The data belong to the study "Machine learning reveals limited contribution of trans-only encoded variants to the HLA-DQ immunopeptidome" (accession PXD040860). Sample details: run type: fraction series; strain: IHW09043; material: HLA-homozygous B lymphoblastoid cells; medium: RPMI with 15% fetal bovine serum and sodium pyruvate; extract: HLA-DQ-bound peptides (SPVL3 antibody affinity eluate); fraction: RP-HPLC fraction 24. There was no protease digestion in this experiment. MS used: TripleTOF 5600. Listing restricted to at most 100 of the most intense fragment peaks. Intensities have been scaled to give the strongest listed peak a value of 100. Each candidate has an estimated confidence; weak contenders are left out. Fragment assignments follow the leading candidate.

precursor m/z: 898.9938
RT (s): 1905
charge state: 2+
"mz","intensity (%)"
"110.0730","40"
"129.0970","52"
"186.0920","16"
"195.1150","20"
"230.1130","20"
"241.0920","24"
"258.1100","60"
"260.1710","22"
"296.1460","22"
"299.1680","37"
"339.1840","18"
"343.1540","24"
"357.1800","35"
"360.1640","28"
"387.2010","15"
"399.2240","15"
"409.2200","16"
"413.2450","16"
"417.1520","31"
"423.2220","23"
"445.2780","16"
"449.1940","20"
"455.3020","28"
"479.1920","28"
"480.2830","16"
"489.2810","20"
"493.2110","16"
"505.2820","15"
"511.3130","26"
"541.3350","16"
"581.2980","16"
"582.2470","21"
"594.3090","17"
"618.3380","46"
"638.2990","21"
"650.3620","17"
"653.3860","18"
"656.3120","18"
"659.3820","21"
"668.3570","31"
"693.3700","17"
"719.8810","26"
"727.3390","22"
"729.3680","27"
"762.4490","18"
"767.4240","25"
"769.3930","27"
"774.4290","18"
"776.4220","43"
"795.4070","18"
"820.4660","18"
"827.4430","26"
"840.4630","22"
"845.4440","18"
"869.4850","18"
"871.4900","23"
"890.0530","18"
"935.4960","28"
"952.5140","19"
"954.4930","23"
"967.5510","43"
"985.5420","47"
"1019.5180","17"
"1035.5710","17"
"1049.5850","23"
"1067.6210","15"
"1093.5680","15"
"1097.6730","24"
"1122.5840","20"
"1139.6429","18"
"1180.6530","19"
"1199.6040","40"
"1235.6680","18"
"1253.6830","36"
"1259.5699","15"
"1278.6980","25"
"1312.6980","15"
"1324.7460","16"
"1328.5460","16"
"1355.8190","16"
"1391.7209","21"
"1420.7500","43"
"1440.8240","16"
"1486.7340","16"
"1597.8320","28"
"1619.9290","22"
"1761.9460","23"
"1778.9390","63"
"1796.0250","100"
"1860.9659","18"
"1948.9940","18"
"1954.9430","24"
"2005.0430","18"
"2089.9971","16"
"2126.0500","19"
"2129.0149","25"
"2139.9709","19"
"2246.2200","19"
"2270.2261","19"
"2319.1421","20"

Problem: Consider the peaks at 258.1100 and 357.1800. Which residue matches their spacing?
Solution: A residue mass of 99.0684, that of valine (V), matches the observed gap of 99.0700.

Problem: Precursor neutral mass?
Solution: A neutral mass of 1795.973 Da follows from (m/z − 1.00728) × 2.

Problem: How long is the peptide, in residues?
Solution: The peptide is 16 residues long.

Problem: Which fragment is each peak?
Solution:
y9: 952.5140
y12 +NFV: 1312.6980
y13 +K: 1440.8240
b2 +EQ: 258.1100
b3 +V: 357.1800
b7: 845.4440
b11: 1253.6830
b12 +A: 1324.7460
b13++ +N: 719.8810
b14++ +I: 776.4220
y9-NH3: 935.4960
y11-H2O: 1180.6530
b2-NH3: 241.0920
b5-H2O: 581.2980
b6-NH3: 729.3680
b7-H2O: 827.4430
b9-H2O: 985.5420
b10-H2O: 1122.5840
b11-H2O: 1235.6680
b11-H2O++: 618.3380
b13-H2O: 1420.7500
b14-H2O++: 767.4240
a2: 230.1130
int. IAN: 299.1680
int. ASHI: 409.2200
int. VKNF: 489.2810
immonium H: 110.0730

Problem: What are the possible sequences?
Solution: EQVKNFVASHIANILN, probability 99%

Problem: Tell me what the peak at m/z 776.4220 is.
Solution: m/z 776.4220 corresponds to b14++, i.e. the first 14 residues (EQVKNFVASHIANI), charge 2+.

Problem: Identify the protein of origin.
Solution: Apolipoprotein B-100 (APOB, P04114), residues 587 to 602.

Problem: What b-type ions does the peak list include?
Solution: b2, b3, b7, b11, b12, b13 and b14.